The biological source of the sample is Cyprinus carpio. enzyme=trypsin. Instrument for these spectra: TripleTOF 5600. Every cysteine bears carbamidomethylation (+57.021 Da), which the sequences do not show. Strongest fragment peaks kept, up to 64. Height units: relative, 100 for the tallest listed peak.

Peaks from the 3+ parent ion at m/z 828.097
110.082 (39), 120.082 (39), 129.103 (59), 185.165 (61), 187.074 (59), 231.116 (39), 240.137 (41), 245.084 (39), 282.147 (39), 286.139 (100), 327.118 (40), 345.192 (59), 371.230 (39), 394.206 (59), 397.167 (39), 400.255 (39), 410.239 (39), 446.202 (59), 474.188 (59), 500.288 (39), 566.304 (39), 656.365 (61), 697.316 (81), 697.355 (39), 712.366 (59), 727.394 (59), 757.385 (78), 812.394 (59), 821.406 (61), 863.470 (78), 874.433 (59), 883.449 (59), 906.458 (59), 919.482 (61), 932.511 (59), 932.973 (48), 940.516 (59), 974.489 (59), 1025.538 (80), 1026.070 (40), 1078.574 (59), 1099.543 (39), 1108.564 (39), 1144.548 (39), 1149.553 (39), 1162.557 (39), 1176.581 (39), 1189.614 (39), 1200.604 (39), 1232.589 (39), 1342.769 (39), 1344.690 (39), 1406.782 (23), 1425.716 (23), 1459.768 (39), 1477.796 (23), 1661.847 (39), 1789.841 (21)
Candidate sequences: {"EGVFPDNFVALLSETGKETLTSK": "probable"}
Mods: none
Chemical formula: C111H176N26O38
Theoretical neutral mass: 2481.2639 Da
Matched intensity: 18%
Bond coverage: 7 of 22
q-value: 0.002
Precursor neutral mass: 2481.269 Da
Order taken from the database: E1-G2, P5-D6, N7-V9, L11-T15, G16-K23
Assigned peaks: y8 at 863.470, y13 at 1406.782, y14 at 1477.796, y17++ at 919.482, y19++ at 1025.538, b2 at 187.074, b3 at 286.139, y1-H2O at 129.103, imm F at 120.082